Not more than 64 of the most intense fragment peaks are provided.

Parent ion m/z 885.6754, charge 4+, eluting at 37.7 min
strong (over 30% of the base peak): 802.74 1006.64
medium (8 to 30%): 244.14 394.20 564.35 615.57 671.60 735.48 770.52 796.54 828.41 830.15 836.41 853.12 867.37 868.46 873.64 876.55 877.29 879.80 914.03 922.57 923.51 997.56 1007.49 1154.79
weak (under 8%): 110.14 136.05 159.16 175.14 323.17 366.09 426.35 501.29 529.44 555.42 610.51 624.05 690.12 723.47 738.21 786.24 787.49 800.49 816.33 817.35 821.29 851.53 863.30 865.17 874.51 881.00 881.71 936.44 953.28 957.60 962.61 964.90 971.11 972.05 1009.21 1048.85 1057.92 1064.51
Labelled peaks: 175.14: y1 +R | 501.29: y5 | 735.48: y7 +PH | 836.41: y8 +T | 564.35: y11(2+) +PGH | 922.57: y18(2+) | 615.57: y18(3+) | 1006.64: y20(2+) +PA | 671.60: y20(3+) | 1154.79: y24(2+) | 802.74: y25(3+) +P | 936.44: b8 | 1064.51: b10 +GA | 244.14: y2-18 | 997.56: y20-18(2+) | 110.14: Imm-H | 159.16: Imm-W
Match: YEWDAGDVGAAPPGAAPAPGIFSSQPGHTPHPAASR
Match probability: 0.90
Molecular formula: C158H227N45O49 | Calculated mass: 3538.6654 Da | Error: +2.0 ppm | Share of listed intensity explained: 44% | Bond coverage: 11 of 35 | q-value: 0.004 | Observed mass: 3538.672 Da | Specificity: one end was not made by the enzyme | Order not shown by the fragments: Y1-V8, G9-A10, P13-A16, P17-A18, P19-Q25, P26-H28, P30-H31, P32-S35

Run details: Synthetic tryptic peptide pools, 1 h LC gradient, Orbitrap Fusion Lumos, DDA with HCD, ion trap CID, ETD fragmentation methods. Experimental condition: run type: standard; material: synthetic tryptic peptide pool. Fragmentation method: HCD. MS2 resolution: low (0.5 m/z tolerance). The peptides are synthetic standards.